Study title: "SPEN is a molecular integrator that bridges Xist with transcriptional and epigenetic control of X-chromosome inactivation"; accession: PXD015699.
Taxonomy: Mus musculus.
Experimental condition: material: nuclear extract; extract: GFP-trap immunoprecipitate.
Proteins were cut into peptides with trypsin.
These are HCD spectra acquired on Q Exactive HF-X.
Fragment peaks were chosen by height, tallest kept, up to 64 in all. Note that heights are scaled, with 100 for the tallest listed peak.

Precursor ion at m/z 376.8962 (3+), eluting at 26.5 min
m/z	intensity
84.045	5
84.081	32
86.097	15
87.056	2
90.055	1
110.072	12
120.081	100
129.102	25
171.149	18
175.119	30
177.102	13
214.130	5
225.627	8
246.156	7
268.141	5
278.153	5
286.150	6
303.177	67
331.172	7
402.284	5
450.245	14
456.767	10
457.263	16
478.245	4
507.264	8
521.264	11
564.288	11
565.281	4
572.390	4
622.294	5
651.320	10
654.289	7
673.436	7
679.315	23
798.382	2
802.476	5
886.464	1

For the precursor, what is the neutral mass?
That works out to 1127.667 Da: (m/z − 1.00728) × 3.

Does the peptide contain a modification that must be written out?
No.

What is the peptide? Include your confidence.
VVQETGIKVR
Posterior probability: 99%

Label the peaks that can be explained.
| m/z | ion |
|---|---|
| 84.045 | imm(E-H2O) |
| 84.081 | imm(K-NH3) |
| 86.097 | imm(L/I) |
| 171.149 | a2 |
| 175.119 | y1 |
| 402.284 | y3 |
| 456.767 | y8-H2O^2+ |
| 457.263 | y8-NH3^2+ |
| 572.390 | y5 |
| 673.436 | y6 |
| 802.476 | y7 |
Apparently also in the isolation window: SSRFSGGFGAR (3+, m/z 376.86): y2 246.156, y3 303.177, b3 331.172, y4 450.245, b4 478.245, y5 507.264, y6 564.288, b6 622.294, y7 651.320, b7 679.315